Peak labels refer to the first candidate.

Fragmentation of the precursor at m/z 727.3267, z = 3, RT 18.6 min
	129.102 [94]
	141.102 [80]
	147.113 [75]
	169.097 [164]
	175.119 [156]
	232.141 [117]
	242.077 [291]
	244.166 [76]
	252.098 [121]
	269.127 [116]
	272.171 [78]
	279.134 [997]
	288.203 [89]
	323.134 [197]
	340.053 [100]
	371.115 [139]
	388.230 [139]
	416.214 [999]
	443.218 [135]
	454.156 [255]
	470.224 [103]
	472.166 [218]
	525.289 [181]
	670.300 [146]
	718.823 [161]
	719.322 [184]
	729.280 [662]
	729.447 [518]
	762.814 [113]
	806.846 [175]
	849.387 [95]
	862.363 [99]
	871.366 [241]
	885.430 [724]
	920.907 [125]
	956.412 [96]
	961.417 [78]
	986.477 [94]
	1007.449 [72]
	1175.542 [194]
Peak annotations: y1 +R = 175.119 | y2 +G = 232.141 | y4 +GV = 388.230 | y5 +H = 525.289 | y14++ = 806.846 | y15++ +E = 871.366 | y16++ +V = 920.907 | y17++ +A = 956.412 | y18+++ +P = 670.300 | b3 +NGP = 269.127 | y13-NH3++ = 762.814 | y15-H2O++ = 862.363 | b3-NH3 = 252.098 | b4-NH3 = 323.134 | b10-H2O = 1007.449
What it could be:
* NGPAVEAQEEEEEQDHGVGR (highly likely)
Modifications: none
Formula: C87H134N28O38
Calculated monoisotopic mass: 2178.9414 Da
Error: +7.7 ppm
Matched intensity: 24%
Bonds covered: 9 of 19
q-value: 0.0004
Protein match: Serine/threonine-protein kinase TAO1 (TAOK1, Q7L7X3)
Protein positions: 322-341
Species: Homo sapiens
Peptide ends: one end was not made by the enzyme
Residues the ladder does not order: N1-G2, A7-D15, G17-V18

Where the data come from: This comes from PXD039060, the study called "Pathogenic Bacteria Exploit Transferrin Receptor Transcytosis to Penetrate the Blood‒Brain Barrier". The sample was obtained from Homo sapiens. The proteins had been digested by trypsin. MS/MS on Q Exactive HF, fragmentation by HCD.